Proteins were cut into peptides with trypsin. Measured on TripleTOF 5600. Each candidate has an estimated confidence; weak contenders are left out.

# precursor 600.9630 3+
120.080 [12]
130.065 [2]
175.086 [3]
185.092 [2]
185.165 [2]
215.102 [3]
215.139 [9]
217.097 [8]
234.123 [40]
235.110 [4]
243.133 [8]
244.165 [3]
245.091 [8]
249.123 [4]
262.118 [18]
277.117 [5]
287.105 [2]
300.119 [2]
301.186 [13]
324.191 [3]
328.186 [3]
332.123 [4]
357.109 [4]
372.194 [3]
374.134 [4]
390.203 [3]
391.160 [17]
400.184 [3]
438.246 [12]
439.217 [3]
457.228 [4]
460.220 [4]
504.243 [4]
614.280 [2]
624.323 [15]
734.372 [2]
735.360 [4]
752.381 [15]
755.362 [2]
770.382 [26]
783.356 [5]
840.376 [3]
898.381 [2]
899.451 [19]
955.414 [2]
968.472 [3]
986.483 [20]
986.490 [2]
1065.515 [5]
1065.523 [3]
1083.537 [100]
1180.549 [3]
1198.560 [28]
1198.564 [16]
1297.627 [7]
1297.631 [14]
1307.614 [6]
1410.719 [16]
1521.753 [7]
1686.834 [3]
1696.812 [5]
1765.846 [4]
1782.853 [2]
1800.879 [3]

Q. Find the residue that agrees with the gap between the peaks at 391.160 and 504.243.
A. The step is 113.083; leucine or isoleucine (L/I) has residue mass 113.084 and matches it.

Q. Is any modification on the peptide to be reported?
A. None to report.

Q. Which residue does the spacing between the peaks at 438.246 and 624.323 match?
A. Observed difference: 186.077. Matching residue: tryptophan (W). Residue mass: 186.079.

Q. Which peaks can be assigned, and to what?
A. 244.165 y2 +PK; 301.186 y3 +G; 438.246 y4 +H; 624.323 y5 +W; 752.381 y6 +Q; 899.451 y7 +F; 986.483 y8 +S; 1083.537 y9 +P; 1198.564 y10 +D; 1297.631 y11 +V; 1410.719 y12 +L; 770.382 y13^2 +E; 1686.834 y14 +F; 262.118 b2 +NF; 391.160 b3 +E; 504.243 b4 +L; 735.360 y6-17; 968.472 y8-18; 1065.523 y9-18; 1180.549 y10-18; 1521.753 y13-18; 245.091 b2-17; 374.134 b3-17; 234.123 a2; 1800.879 precursor; 185.092 int. PS; 215.102 int. VD; 215.139 int. EL-28; 217.097 int. SF-18; 235.110 int. SF; 243.133 int. EL; 249.123 int. FE-28; 277.117 int. FE; 300.119 int. DPS; 328.186 int. LVD; 372.194 int. FEL-18; 390.203 int. FEL; 457.228 int. ELVD; 460.220 int. PSFQ; 783.356 int. PSFQWH; 120.080 imm F

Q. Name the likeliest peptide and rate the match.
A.
* NFELVDPSFQWHGPK (prob. 0.99)

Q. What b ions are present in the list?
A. b2, b3 and b4.

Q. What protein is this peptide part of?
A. Zona pellucida-binding protein 1 (ZPBP, Q29108), residues 92 to 106.